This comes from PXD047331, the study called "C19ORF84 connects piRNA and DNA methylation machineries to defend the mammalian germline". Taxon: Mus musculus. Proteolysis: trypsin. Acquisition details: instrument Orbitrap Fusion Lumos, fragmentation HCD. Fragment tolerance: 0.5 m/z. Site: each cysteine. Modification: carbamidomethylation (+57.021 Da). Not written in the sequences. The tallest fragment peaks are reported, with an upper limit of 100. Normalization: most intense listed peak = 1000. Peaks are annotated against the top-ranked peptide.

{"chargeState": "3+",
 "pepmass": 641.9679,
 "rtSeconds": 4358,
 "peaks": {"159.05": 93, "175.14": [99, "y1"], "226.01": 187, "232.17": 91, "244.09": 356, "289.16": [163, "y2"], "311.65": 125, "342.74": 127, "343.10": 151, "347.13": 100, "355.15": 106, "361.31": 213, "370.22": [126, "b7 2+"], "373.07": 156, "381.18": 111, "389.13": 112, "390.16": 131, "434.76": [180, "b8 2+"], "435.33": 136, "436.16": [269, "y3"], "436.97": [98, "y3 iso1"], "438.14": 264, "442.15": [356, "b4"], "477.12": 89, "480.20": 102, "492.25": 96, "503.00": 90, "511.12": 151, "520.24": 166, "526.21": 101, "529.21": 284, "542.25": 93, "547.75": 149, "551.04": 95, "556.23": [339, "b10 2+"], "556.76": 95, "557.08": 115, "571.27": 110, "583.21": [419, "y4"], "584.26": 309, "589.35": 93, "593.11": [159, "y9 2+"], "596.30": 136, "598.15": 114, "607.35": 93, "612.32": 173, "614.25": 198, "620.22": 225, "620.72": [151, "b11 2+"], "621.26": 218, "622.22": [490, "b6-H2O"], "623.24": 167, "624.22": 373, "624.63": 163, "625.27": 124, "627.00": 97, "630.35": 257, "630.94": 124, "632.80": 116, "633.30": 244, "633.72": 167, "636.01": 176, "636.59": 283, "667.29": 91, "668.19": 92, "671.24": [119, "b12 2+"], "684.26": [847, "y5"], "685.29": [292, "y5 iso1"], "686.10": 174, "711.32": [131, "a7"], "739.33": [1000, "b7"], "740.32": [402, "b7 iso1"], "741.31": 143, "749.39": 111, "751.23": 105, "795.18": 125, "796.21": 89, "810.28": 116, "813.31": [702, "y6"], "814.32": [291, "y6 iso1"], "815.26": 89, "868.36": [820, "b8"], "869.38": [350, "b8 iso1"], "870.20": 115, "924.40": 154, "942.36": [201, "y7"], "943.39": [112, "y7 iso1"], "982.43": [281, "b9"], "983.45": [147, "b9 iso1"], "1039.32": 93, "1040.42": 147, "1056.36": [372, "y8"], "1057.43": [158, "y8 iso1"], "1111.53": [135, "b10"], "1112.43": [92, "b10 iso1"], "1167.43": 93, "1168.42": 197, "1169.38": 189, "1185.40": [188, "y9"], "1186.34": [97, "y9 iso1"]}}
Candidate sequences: {"ARVDPTVENEETFM(ox)NR": "high"}
Modified residues: oxidation on M14; Molecular formula: C79H126N24O30S; Monoisotopic mass: 1922.8792 Da; Matched intensity: 49%; Cleavages seen: 10 of 15; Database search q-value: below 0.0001; Protein match: Mortality factor 4-like protein 1 (Morf4l1, P60762); Protein positions: 177-192; Taxon: Mus musculus; Neutral mass: 1922.882 Da